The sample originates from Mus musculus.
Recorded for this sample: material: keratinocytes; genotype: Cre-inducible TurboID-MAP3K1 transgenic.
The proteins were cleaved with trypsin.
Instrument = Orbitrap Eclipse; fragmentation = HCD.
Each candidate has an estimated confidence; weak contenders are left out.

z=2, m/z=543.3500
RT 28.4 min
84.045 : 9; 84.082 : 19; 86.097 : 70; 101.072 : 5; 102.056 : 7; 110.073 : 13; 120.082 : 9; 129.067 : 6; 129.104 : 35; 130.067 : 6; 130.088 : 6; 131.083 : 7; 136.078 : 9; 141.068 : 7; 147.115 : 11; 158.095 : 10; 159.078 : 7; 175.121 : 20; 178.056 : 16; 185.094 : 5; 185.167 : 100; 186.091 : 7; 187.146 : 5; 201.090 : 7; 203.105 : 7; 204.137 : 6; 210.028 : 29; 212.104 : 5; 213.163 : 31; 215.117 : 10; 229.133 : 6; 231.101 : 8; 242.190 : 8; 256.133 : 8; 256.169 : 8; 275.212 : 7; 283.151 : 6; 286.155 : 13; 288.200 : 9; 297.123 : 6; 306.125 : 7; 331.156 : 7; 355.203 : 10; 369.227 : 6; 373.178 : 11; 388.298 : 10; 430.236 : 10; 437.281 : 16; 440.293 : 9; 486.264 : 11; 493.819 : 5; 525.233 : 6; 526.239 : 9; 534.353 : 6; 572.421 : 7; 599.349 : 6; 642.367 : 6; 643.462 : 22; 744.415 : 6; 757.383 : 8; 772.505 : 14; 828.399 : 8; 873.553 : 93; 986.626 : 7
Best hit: VITEAAILKK
Estimated confidence: secure
Monoisotopic mass: 1084.6856 Da
Intensity explained: 60%
Bond coverage: 8 of 9
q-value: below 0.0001
Protein match: Protein Niban 1 (Niban1, Q3UW53)
Observed mass: 1084.685 Da
Peak annotations: 147.115 = y_1; 275.212 = y_2; 388.298 = y_3; 572.421 = y_5; 643.462 = y_6; 772.505 = y_7; 873.553 = y_8; 437.281 = y_8^2+; 493.819 = y_9^2+; 213.163 = b_2; 129.104 = y_1-H2O; 130.088 = y_1-NH3; 185.167 = a_2; 534.353 = parent-H2O^2+; 201.090 = int EA; 203.105 = int TE-CO; 231.101 = int TE; 242.190 = int LK; 256.169 = int AAI; 373.178 = int TEAA; 84.045 = immonium E-H2O; 84.082 = immonium K-NH3; 86.097 = immonium L/I; 102.056 = immonium E